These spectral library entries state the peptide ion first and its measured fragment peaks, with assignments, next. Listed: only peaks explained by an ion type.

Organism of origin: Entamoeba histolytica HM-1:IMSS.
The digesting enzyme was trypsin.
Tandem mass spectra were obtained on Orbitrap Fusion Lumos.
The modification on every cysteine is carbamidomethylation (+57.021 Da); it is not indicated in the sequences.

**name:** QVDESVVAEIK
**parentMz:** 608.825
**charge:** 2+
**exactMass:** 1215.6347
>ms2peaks
(129.102,40) "y1-H2O"
(130.086,26) "y1-NH3"
(147.113,48) "y1"
(159.113,13) "internal SV-CO"
(171.113,6) "internal VA"
(187.108,8) "internal SV"
(199.071,5) "internal ES-H2O"
(200.139,100) "a2"
(201.087,7) "internal AE"
(210.124,13) "b2-H2O"
(211.108,22) "b2-NH3"
(217.082,10) "internal ES"
(228.134,23) "b2"
(245.077,30) "internal DE"
(260.197,42) "y2"
(300.156,21) "internal VAE"
(314.098,15) "internal DES-H2O"
(325.150,9) "b3-H2O"
(326.134,22) "b3-NH3"
(332.108,8) "internal DES"
(371.229,12) "y3-H2O"
(389.240,12) "y3"
(431.178,6) "internal VDES"
(455.176,6) "b4-NH3"
(460.277,39) "y4"
(486.256,8) "y9-H2O 2+"
(542.206,6) "b5-NH3"
(559.345,45) "y5"
(599.819,55) "p-H2O 2+"
(640.292,11) "b6-H2O"
(658.413,21) "y6"
(739.362,14) "b7-H2O"
(745.444,49) "y7"
(810.397,14) "b8-H2O"
(856.477,7) "y8-H2O"
(874.485,18) "y8"
(939.441,26) "b9-H2O"
(989.512,76) "y9"
(1088.583,8) "y10"
Reliability: almost certain, 99%

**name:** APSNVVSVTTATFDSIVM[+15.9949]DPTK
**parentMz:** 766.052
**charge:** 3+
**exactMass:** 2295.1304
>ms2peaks
(167.082,9) "internal PS-H2O"
(169.097,11) "b2"
(173.128,10) "internal VT-CO"
(185.092,9) "internal PS"
(201.123,12) "internal VT"
(221.128,22) "internal TF-CO"
(249.124,10) "internal TF"
(256.129,25) "b3"
(263.102,10) "internal FD"
(299.135,13) "internal PSN"
(345.213,68) "y3"
(362.139,12) "internal VM[+15.9949]D"
(364.151,12) "internal TFD"
(370.173,10) "b4"
(398.203,26) "internal PSNV"
(441.246,17) "a5"
(460.241,27) "y4"
(469.240,31) "b5"
(497.271,18) "internal PSNVV"
(543.277,15) "y5-CH4SO"
(568.309,34) "b6"
(607.275,40) "y5"
(637.331,18) "b7-H2O"
(642.345,32) "y6-CH4SO"
(655.339,17) "b7"
(706.343,100) "y6"
(736.398,19) "b8-H2O"
(754.412,30) "b8"
(819.428,28) "y7"
(837.446,19) "b9-H2O"
(842.462,24) "y8-CH4SO"
(906.460,52) "y8"
(938.494,18) "b10-H2O"
(957.488,43) "y9-CH4SO"
(1021.486,68) "y9"
(1104.554,19) "y10-CH4SO"
(1110.578,17) "b12-H2O"
(1168.556,24) "y10"
(1205.602,8) "y11-CH4SO"
(1269.601,17) "y11"
Reliability: almost certain, 99%

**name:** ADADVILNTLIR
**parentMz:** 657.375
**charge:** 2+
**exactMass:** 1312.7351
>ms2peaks
(159.076,14) "a2"
(175.119,18) "y1"
(185.164,3) "internal VI-CO"
(187.071,45) "b2"
(187.108,5) "internal DV-CO"
(213.160,3) "internal VI"
(215.103,4) "internal DV"
(228.134,2) "internal LN"
(230.113,4) "a3"
(240.098,2) "b3-H2O"
(258.108,15) "b3"
(271.176,3) "y2-NH3"
(286.140,15) "internal ADV"
(288.203,7) "y2"
(302.098,18) "internal DAD"
(311.171,2) "internal LNT-H2O"
(328.187,2) "internal DVI"
(329.182,4) "internal LNT"
(355.125,9) "b4-H2O"
(373.136,41) "b4"
(399.223,3) "internal ADVI"
(401.167,11) "internal DADV"
(401.287,5) "y3"
(442.266,3) "internal ILNT"
(444.209,14) "a5"
(454.194,4) "b5-H2O"
(472.204,20) "b5"
(502.336,8) "y4"
(585.288,4) "b6"
(599.352,3) "y5-NH3"
(616.377,34) "y5"
(711.450,2) "y6-H2O"
(712.435,5) "y6-NH3"
(729.461,86) "y6"
(824.537,2) "y7-H2O"
(825.521,5) "y7-NH3"
(842.545,100) "y7"
(941.613,27) "y8"
(1056.640,23) "y9"
(1127.677,9) "y10"
Reliability: almost certain, 99%